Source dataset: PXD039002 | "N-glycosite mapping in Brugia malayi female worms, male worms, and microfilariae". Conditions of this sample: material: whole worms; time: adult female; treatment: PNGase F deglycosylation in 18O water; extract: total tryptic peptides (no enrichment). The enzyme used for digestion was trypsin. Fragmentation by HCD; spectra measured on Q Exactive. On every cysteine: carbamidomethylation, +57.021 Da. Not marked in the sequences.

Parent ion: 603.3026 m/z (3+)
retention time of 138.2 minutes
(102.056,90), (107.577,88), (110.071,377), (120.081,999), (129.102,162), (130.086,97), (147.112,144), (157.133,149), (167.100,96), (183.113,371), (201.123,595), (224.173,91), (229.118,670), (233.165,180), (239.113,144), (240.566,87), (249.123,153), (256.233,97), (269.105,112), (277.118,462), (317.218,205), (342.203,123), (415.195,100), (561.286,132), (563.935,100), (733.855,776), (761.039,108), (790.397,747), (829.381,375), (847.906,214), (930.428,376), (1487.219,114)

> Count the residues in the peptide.
Residues: 15.

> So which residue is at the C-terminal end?
Lysine, i.e. K.

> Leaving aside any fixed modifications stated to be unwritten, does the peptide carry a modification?
No modification to report.

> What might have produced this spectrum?
LDIFEFITHMEDGLK
Confidence: confident, 99%
Other contenders: nothing close

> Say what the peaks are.
102.056 -> imm(E), 110.071 -> imm(H), 120.081 -> imm(F), 129.102 -> y1-H2O+, 130.086 -> y1-NH3+, 147.112 -> y1+, 201.123 -> a2+, 229.118 -> b2+, 239.113 -> int. TH, 249.123 -> int. FE-CO, 269.105 -> int. HM, 277.118 -> int. FE, 317.218 -> y3+, 342.203 -> b3+, 415.195 -> y7++, 561.286 -> y5+, 733.855 -> y12++, 790.397 -> y13++, 829.381 -> y7+, 847.906 -> y14++, 930.428 -> y8+

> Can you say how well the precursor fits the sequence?
Taking 603.3027 as the calculated m/z, the error equals -0.1 ppm.